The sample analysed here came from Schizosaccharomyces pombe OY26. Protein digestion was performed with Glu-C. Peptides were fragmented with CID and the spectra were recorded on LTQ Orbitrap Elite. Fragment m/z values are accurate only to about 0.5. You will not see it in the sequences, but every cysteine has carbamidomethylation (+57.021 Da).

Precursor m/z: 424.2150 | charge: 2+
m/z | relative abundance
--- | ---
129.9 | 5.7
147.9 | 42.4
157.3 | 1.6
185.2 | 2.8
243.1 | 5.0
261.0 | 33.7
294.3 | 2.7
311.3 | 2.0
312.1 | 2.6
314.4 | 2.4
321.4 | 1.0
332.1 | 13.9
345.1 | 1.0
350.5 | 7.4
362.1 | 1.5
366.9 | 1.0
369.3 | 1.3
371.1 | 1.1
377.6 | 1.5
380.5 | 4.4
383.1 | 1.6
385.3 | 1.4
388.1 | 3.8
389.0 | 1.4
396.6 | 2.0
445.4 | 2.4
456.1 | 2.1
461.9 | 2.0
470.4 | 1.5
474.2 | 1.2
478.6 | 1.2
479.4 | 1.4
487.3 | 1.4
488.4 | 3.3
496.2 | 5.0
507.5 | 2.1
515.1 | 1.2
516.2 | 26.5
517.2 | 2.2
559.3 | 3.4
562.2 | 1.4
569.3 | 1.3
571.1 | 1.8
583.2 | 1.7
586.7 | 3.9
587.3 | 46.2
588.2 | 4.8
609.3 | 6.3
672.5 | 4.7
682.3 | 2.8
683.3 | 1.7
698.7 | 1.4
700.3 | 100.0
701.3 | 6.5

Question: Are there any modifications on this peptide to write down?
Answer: No, nothing to report.

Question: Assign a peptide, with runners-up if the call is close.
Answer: IECIALE (high)

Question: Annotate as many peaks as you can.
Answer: {"129.9": "y1-H2O", "147.9": "y1", "261.0": "y2", "332.1": "y3", "516.2": "b4", "517.2": "b4 13C", "587.3": "b5", "588.2": "b5 13C", "682.3": "b6-H2O", "700.3": "b6", "701.3": "b6 13C"}

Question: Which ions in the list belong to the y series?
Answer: y1, y2 and y3.